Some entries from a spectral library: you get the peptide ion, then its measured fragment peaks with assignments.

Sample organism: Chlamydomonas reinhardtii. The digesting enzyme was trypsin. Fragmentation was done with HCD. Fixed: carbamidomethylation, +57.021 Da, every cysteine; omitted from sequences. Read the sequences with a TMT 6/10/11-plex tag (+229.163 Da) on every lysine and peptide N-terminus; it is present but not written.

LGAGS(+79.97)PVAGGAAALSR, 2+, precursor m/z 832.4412
• 110.071 → 446
• 112.087 → 787 = R-NH3 immonium
• 136.075 → 418
• 141.102 → 206
• 155.081 → 231
• 157.132 → 211
• 158.092 → 421 = y1-NH3+
• 169.096 → 300
• 173.149 → 449
• 175.118 → 2847 = y1+
• 186.152 → 394
• 188.159 → 232
• 230.169 → 6548 = tag ion
• 245.124 → 797 = y2-NH3+
• 248.180 → 2417
• 262.150 → 315 = y2+
• 272.171 → 258
• 301.384 → 212
• 315.258 → 1229 = a1+
• 343.253 → 2469 = b1+
• 376.275 → 435
• 397.242 → 317
• 400.274 → 1301 = b2+
• 432.235 → 221
• 432.759 → 284
• 443.317 → 817 = a3+
• 460.896 → 204
• 471.313 → 1066 = b3+
• 479.949 → 222
• 489.781 → 388
• 498.786 → 300
• 514.325 → 275
• 528.334 → 1082 = b4+
• 597.353 → 3853 = b5-H3PO4+
• 615.365 → 1163
• 637.204 → 211
• 702.389 → 986 = y8+
• 773.421 → 1247 = y9+
• 774.442 → 296
• 783.377 → 278
• 783.398 → 228
• 783.448 → 10000 = prec-H3PO4++
• 792.454 → 9478
• 793.477 → 417 = b7-H3PO4+
• 805.453 → 214
• 811.476 → 287
• 864.510 → 251 = b8-H3PO4+
• 909.585 → 202
• 951.535 → 387 = y11-H2O+
• 951.669 → 354
• 969.545 → 4839 = y11+
• 1038.568 → 308 = y12-H3PO4+
• 1095.586 → 421 = y13-H3PO4+
• 1184.634 → 263
• 1223.644 → 2122 = y15-H3PO4+
• 1241.659 → 801
• 1336.729 → 403
• 1354.738 → 317
• 1390.741 → 222
• 1391.747 → 368
• 1408.772 → 1234
• 1410.771 → 967
• 1426.778 → 376
• 1427.777 → 836
Certainty: 99%

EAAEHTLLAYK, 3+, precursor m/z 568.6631
• 110.071 → 10000 = H immonium
• 112.086 → 1072
• 113.071 → 218
• 115.086 → 314 = AA-CO internal
• 120.080 → 887
• 136.075 → 837 = Y immonium
• 143.080 → 232 = AA internal
• 159.091 → 823
• 169.132 → 366
• 175.118 → 1102
• 175.156 → 268
• 187.143 → 393
• 188.158 → 334
• 193.108 → 369
• 221.102 → 720
• 226.117 → 192
• 230.169 → 6040 = tag ion
• 237.167 → 192
• 248.179 → 1123
• 255.145 → 206
• 272.170 → 740
• 301.206 → 313
• 306.190 → 206
• 343.253 → 334
• 358.227 → 262
• 359.212 → 414 = b1+
• 370.197 → 578
• 375.190 → 196 = b5-H2O++
• 376.274 → 4199 = y1+
• 384.196 → 4780 = b5++
• 384.219 → 260
• 400.272 → 212
• 411.717 → 2075
• 412.706 → 1809
• 415.248 → 428
• 416.709 → 233
• 420.722 → 818
• 425.714 → 3638 = b6-H2O++
• 430.248 → 1328 = b2+
• 434.719 → 2239 = b6++
• 446.246 → 228
• 456.777 → 210
• 460.960 → 196
• 468.259 → 3088
• 473.292 → 434 = a3+
• 473.327 → 1187
• 482.259 → 201 = b7-H2O++
• 501.285 → 2399 = b3+
• 529.314 → 357 = y7-NH3++
• 539.296 → 386
• 539.336 → 3474 = y2+
• 602.329 → 1210 = a4+
• 610.373 → 4065 = y3+
• 629.323 → 405
• 630.274 → 233
• 630.326 → 9443 = b4+
• 641.344 → 264
• 657.376 → 392
• 723.456 → 2091 = y4+
• 767.384 → 370 = b5+
• 836.545 → 866 = y5+
• 840.437 → 278
• 951.721 → 276
• 968.141 → 205
Certainty: 99%

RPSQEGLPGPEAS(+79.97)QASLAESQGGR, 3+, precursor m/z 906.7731
• 112.087 → 835 = R-NH3 immonium
• 155.081 → 1153 = PG internal
• 175.118 → 1725 = y1+
• 199.107 → 538 = PE-CO internal
• 227.101 → 1904 = PE internal
• 230.169 → 1830 = tag ion
• 248.179 → 1187
• 272.170 → 1508
• 289.160 → 540 = y3+
• 298.138 → 1295 = PEA internal
• 335.169 → 953
• 344.247 → 1406
• 381.175 → 1959 = PGPE internal
• 386.269 → 2378 = b1+
• 400.232 → 901
• 414.229 → 1417 = b5++
• 442.741 → 3464 = b6++
• 452.212 → 820 = PGPEA internal
• 485.284 → 3613
• 499.282 → 3621 = b7++
• 504.250 → 3345 = y5+
• 547.810 → 1177 = b8++
• 576.319 → 3027 = b9++
• 633.292 → 1986 = y6+
• 675.870 → 958
• 689.366 → 3264 = b11++
• 704.328 → 3623 = y7+
• 724.883 → 919 = b12++
• 735.350 → 994 = y15-H3PO4++
• 735.851 → 1180 = y15-H3PO4++ iso1
• 759.393 → 1733 = b13-H3PO4++
• 768.409 → 1104
• 803.878 → 942
• 812.382 → 1716 = y17-H3PO4++
• 812.884 → 2218 = y17-H3PO4++ iso1
• 817.413 → 1670 = y8+
• 823.926 → 1136
• 827.451 → 1420 = b5+
• 857.975 → 1026
• 868.443 → 1018
• 874.108 → 1102 = prec-H3PO4+++
• 874.441 → 3818
• 884.473 → 3088 = b6+
• 886.430 → 867 = y9-H2O+
• 902.449 → 696
• 904.442 → 4373 = y9+
• 952.537 → 1318
• 954.651 → 1274
• 957.468 → 1065 = y10-H2O+
• 969.562 → 10000 = a7+
• 975.480 → 3279 = y10+
• 980.527 → 1202 = b7-NH3+
• 997.557 → 8032 = b7+
• 1123.639 → 522 = a9+
• 1151.633 → 1713 = b9+
• 1172.558 → 1853 = y12-H3PO4+
• 1243.597 → 3162 = y13-H3PO4+
• 1354.618 → 756
• 1372.638 → 926 = y14-H3PO4+
• 1469.688 → 948 = y15-H3PO4+
• 1526.713 → 848 = y16-H3PO4+
• 1527.707 → 1141 = y16-H3PO4+ iso1
• 1623.761 → 906 = y17-H3PO4+
• 1624.763 → 1791
Certainty: 98%